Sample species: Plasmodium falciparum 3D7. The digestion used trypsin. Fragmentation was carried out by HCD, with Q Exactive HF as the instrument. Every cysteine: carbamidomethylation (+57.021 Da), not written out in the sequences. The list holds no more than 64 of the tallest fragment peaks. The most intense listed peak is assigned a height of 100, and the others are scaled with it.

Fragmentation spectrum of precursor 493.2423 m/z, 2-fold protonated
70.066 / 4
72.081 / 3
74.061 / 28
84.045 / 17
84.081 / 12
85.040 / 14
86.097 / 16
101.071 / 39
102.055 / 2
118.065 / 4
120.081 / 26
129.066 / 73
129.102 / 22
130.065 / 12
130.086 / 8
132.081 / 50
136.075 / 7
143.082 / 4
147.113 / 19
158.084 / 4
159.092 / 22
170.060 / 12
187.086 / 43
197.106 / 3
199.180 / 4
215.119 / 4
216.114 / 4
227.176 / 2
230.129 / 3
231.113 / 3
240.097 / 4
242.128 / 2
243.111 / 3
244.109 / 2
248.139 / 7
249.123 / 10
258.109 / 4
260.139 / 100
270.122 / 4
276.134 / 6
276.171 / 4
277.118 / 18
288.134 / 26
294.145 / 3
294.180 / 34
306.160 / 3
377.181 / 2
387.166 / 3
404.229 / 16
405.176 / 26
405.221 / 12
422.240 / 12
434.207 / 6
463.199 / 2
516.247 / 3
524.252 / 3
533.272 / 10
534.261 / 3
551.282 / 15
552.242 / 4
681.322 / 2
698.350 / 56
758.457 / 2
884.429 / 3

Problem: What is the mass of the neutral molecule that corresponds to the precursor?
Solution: 984.470 Da; that is (m/z − 1.00728) times 2.

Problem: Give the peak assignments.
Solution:
74.061	a1+
84.045	imm. E-H2O
84.081	imm. K-NH3
101.071	imm. Q
102.055	imm. E
120.081	imm. F
129.102	y1-H2O+
130.086	y1-NH3+
147.113	y1+
159.092	imm. W
240.097	internal EQ-H2O
248.139	internal QF-CO
249.123	internal FE-CO
258.109	internal EQ
260.139	a2+
270.122	b2-H2O+
276.134	internal QF
276.171	y2-H2O+
277.118	internal FE
288.134	b2+
294.180	y2+
387.166	internal FEQ-H2O
404.229	y3-H2O+
405.176	internal FEQ
422.240	y3+
434.207	y6-NH3++
463.199	internal WFE
533.272	y4-H2O+
534.261	y4-NH3+
551.282	y4+
552.242	internal FEQF
681.322	y5-NH3+
698.350	y5+
884.429	y6+

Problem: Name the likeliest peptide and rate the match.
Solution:
#1 TWFEQFK: 99%

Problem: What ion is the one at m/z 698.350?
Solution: Peak at m/z 698.350, assigned y5+: the last 5 residues (FEQFK), charge 1+.

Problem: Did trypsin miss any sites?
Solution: No missed cleavages.

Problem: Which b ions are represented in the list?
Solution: b2.